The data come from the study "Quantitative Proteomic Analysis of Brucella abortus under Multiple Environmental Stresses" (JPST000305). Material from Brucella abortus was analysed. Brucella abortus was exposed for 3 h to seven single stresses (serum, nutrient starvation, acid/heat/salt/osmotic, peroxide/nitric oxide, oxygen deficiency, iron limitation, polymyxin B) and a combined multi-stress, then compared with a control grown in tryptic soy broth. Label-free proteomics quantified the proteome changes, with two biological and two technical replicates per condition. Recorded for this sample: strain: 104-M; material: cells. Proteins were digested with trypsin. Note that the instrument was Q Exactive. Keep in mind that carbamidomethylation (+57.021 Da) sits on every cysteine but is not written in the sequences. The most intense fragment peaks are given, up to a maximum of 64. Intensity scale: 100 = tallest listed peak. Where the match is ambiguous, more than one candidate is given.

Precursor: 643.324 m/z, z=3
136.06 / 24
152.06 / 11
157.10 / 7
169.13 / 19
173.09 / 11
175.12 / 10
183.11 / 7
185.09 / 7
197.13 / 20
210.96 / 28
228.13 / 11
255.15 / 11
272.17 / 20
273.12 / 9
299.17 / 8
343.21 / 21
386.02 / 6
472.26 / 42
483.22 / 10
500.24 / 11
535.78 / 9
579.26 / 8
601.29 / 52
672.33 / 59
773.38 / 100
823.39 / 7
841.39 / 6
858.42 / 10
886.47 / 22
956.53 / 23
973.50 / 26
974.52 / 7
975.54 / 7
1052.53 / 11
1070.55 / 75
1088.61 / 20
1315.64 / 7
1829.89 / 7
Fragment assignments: y1 (175.12) | y2 (272.17) | y3 (343.21) | y4 (472.26) | y5 (601.29) | y6 (672.33) | y7 (773.38) | y8 (886.47) | y9 (973.50) | y10 (1070.55) | y10 2+ (535.78) | y12 (1315.64) | b3 (228.13) | b6 (500.24) | b9 (858.42) | y2-NH3 (255.15) | y10-H2O (1052.53) | b6-NH3 (483.22) | b9-NH3 (841.39) | int. PS-CO (157.10) | int. TA (173.09) | int. PS (185.09) | int. SNA (273.12) | int. NAI (299.17)
Putative peptide: GAVSNAINMPSITAEEAPR 99%
Modified residues: none | Explained intensity: 74% | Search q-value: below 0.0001 | Protein match: D-3-phosphoglycerate dehydrogenase (serA-1, Q57BJ5) | Organism: Brucella abortus | Measured neutral mass: 1926.950 Da | Order not shown by the fragments: G1-V3, S4-A6, N8-M9